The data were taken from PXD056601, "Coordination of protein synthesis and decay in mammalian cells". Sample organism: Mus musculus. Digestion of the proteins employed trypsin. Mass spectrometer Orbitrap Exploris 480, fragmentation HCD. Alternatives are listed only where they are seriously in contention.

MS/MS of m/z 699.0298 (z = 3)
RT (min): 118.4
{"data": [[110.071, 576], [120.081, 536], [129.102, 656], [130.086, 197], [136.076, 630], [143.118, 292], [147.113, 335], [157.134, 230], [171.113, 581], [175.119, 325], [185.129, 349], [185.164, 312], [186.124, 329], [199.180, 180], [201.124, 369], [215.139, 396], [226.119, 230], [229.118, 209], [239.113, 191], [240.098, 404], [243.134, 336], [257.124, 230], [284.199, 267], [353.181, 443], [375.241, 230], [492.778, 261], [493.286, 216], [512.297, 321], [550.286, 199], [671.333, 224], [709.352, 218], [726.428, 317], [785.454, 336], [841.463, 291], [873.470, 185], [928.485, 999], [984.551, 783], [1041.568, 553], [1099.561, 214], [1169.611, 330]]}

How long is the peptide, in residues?
18 residues in total.

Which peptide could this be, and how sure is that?
QQLLEDAQQLSDTLHSLR (prob. 0.99)

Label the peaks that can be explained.
175.119 (y1), 375.241 (y3), 512.297 (y4), 726.428 (y6), 841.463 (y7), 928.485 (y8), 1041.568 (y9), 1169.611 (y10), 257.124 (b2), 239.113 (b2-18), 240.098 (b2-17), 353.181 (b3-17), 709.352 (b6-18), 110.071 (imm(H))

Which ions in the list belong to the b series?
b2.

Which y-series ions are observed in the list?
y1, y3, y4, y6, y7, y8, y9 and y10.

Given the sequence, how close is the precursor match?
From the calculated m/z, 699.0308, an error of -1.4 ppm follows.